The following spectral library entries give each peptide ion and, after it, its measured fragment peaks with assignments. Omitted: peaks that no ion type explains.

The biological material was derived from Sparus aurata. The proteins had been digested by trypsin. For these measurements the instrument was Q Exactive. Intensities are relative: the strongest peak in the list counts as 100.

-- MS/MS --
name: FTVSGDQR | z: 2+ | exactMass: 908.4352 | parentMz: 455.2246
MZ;Rel. Int. (%);Ion
762.371;6;y7
661.324;24;y6
562.257;35;y5
475.225;9;y4
330.181;6;b3-H2O
303.177;56;y2
286.151;7;y2-NH3
249.123;21;b2
231.112;31;b2-H2O
221.128;38;a2
201.123;13;internal-TV
175.119;17;y1
173.128;8;internal-TV-CO
158.092;6;y1-NH3
120.081;100;immonium F
101.071;6;immonium Q
84.045;20;immonium Q-NH3
74.061;8;immonium T
72.081;51;immonium V
Match confidence: very high, 99%